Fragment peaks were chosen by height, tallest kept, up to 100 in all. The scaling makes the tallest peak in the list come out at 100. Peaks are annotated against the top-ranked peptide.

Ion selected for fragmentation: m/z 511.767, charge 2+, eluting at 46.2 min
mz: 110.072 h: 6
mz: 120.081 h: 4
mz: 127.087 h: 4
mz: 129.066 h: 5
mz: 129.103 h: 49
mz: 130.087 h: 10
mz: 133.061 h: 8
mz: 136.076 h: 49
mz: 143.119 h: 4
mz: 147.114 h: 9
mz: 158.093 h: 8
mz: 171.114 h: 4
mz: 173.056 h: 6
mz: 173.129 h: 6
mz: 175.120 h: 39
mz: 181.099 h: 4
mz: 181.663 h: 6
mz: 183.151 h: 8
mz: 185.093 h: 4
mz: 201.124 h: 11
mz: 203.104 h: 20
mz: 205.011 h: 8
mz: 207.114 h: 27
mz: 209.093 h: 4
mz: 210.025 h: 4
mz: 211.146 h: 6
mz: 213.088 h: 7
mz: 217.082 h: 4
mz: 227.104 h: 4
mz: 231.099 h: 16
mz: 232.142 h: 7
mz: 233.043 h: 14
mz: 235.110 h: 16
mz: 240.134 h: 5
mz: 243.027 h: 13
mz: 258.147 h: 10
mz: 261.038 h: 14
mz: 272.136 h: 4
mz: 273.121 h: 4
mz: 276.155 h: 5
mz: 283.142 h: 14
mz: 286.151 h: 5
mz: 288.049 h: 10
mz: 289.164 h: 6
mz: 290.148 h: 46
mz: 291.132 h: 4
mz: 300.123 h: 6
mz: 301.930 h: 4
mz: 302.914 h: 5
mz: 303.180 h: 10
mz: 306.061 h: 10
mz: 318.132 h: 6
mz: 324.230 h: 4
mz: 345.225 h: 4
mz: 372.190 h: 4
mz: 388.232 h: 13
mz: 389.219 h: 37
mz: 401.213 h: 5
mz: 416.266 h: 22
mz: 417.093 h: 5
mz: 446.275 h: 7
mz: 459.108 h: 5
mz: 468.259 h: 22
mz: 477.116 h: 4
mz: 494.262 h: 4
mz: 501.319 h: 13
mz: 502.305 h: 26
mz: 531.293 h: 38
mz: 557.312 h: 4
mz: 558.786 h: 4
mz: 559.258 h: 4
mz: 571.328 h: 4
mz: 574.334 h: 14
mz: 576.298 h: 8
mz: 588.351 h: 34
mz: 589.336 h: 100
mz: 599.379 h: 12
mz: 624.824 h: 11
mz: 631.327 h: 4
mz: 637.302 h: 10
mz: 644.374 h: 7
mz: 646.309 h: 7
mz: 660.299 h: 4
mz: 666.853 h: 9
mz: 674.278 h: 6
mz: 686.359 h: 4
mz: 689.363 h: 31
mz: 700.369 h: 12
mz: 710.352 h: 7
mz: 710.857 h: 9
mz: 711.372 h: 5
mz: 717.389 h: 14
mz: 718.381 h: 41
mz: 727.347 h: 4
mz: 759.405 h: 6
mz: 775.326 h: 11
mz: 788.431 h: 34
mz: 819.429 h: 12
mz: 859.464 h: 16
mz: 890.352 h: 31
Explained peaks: 136.076 imm. Y, 158.093 y1-NH3, 175.120 y1, 207.114 a2, 232.142 y2, 235.110 b2, 345.225 y3, 446.275 y4, 557.312 y5-NH3, 559.258 b5-H2O, 574.334 y5, 660.299 b6-H2O, 689.363 y6, 788.431 y7, 859.464 y8
Candidates:
1. YAVDQTIGR (prob. 0.99)
Modifications: none; Formula: C44H71N13O15; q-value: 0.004; Organism: Mycobacterium tuberculosis; Neutral mass: 1021.519 Da

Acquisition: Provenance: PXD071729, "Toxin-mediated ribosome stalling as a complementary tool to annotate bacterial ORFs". This one is from Mycobacterium tuberculosis H37Rv. Proteins were digested with trypsin. Data acquired on Orbitrap Eclipse.